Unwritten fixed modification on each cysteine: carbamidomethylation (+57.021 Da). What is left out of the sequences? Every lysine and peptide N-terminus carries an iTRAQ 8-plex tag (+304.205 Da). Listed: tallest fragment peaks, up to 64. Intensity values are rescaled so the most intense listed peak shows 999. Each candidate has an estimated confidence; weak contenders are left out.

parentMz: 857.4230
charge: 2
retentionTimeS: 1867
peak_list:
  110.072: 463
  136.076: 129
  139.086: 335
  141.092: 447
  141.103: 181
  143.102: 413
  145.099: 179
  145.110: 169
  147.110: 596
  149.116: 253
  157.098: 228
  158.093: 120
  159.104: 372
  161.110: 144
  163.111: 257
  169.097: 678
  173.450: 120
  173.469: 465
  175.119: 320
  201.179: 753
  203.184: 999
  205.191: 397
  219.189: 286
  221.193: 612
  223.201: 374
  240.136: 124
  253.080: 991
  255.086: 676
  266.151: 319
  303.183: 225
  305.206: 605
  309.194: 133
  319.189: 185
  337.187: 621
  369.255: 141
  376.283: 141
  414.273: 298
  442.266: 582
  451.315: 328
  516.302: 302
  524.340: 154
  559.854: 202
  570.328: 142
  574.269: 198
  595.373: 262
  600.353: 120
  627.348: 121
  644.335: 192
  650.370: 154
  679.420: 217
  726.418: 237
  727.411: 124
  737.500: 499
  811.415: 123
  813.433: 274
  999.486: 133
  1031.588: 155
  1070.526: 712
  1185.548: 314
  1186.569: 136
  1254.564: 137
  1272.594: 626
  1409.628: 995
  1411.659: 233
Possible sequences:
  HSDAGEYTFVAGR 0.99
Modified residues: only the fixed ones
Order taken from the database: G5-E6, T8-V10, A11-G12
Matched peaks: imm. H = 110.072 | imm. Y = 136.076 | y1-NH3 = 158.093 | y1 = 175.119 | y3 = 303.183 | a1 = 414.273 | b1 = 442.266 | b8-H2O^2 = 574.269 | b3 = 644.335 | y6 = 650.370 | y7 = 813.433 | y9 = 999.486 | y10 = 1070.526 | y11 = 1185.548 | y12-H2O = 1254.564 | y12 = 1272.594 | b10 = 1411.659

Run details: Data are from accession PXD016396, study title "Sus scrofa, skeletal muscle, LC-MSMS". Taxon: Sus scrofa domesticus. Muscle lysed in SDS/urea buffer with PMSF, reduced with TCEP, alkylated with iodoacetamide, trypsin digested, iTRAQ 8-plex labelled, pooled and fractionated; nano-LC-MS/MS on an Orbitrap instrument. Sample details: run type: fraction series; strain: Duroc x Landrace x Large White crossbred; material: longissimus dorsi skeletal muscle; multiplexed diets: control (1.31% lysine), lysine deficiency (0.83% lysine), lysine rescue, pooled reference; fraction: 14. The peptides come from proteins digested with trypsin. Instrument: Orbitrap Fusion (fragmentation by HCD).